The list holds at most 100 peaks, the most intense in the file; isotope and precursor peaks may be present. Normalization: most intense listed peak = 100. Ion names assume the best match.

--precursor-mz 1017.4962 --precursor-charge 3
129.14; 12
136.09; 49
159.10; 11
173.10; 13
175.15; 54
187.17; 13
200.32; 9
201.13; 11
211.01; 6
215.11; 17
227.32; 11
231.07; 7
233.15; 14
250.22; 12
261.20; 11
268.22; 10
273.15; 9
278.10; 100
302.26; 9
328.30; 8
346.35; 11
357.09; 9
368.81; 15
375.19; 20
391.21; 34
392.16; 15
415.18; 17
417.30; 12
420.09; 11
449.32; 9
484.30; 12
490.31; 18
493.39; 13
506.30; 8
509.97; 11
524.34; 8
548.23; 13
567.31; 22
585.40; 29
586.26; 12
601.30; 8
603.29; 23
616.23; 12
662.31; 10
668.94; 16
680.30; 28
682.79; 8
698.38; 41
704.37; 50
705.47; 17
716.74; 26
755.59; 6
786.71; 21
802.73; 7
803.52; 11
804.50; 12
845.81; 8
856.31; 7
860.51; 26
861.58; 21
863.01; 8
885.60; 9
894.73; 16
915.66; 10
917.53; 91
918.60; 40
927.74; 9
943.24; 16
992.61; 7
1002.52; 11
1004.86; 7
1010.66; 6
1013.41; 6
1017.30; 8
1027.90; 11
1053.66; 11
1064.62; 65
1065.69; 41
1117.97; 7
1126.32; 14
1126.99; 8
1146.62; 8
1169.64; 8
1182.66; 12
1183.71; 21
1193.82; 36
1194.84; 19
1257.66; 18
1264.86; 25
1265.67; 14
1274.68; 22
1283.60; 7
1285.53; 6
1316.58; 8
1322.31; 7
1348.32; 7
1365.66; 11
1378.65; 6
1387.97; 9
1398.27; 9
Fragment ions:
136.09 imm Y
175.15 y(1)
250.22 a(2)
273.15 y(2)-17
278.10 b(2)
302.26 y(5)^2+
391.21 b(3)
490.31 y(4)
585.40 y(5)-18
586.26 y(5)-18 M+1
603.29 y(5)
704.37 y(6)
705.47 y(6) M+1
803.52 y(7)
860.51 y(8)
917.53 y(9)
918.60 y(9) M+1
1064.62 y(10)
1065.69 y(10) M+1
1126.32 y(21)^2+
1183.71 y(22)^2+
1193.82 y(11)
1194.84 y(11) M+1
1285.53 b(10)
1365.66 y(13)
Leading candidate: YNLFFDDRTLDGDLTAEFGGVTLTVDR (0.99)
Modified residues: none; Elemental formula: C136H204N34O46; Calculated mass: 3049.4669 Da; Precursor mass error: -0.0 ppm; Cleavages seen: 15 of 26; Protein's organism: Mycolicibacterium smegmatis; Order not fixed by the main ion series: Y1-N2, D7-L10, D11-L14, T15-A16, T24-D26

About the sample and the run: The biological source of the sample is Mycolicibacterium smegmatis. The proteins had been digested by trypsin. The instrument in this experiment was Orbitrap Fusion. Fragment tolerance: 0.5 m/z.